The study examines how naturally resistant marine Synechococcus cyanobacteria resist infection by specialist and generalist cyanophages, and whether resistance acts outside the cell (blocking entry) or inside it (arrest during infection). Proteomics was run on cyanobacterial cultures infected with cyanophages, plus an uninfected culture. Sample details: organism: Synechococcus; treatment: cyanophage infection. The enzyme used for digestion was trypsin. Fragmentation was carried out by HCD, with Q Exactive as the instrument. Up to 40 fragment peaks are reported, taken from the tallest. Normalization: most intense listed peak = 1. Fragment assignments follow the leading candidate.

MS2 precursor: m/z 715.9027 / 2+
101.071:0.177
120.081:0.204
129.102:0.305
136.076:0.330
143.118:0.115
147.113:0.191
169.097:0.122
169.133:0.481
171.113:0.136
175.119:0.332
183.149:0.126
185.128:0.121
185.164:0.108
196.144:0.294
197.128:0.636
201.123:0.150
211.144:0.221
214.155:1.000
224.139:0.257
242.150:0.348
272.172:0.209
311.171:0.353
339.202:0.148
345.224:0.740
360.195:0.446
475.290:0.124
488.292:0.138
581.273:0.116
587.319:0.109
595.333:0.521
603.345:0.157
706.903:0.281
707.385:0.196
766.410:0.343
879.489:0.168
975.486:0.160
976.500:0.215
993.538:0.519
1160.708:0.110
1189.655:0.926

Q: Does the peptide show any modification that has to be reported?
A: Modifications to report: none.

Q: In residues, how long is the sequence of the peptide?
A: Residue count: 12.

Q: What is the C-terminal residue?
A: Lysine (K).

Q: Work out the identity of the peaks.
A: 147.11: y1; 475.29: y4; 603.35: y5; 766.41: y6; 879.49: y7; 993.54: y8; 1189.66: y10; 595.33: y10^2+; 242.15: b2; 339.20: b3; 129.10: y1-H2O; 976.50: y8-NH3; 224.14: b2-H2O; 101.07: a1; 214.16: a2; 706.90: parent-H2O^2+; 707.39: parent-NH3^2+; 169.13: internal PV-CO; 183.15: internal LP-CO; 197.13: internal PV; 211.14: internal LP; 311.17: internal PVN; 587.32: internal PVNLY; 136.08: imm(Y)

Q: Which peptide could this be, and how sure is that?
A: QLPVNLYQVQTK
Estimated probability: 99%

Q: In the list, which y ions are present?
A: y1, y4, y5, y6, y7, y8 and y10.

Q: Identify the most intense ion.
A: The m/z 214.155 peak is a2, meaning the first 2 residues (QL), charge 1+, minus CO.

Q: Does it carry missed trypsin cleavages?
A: None were missed.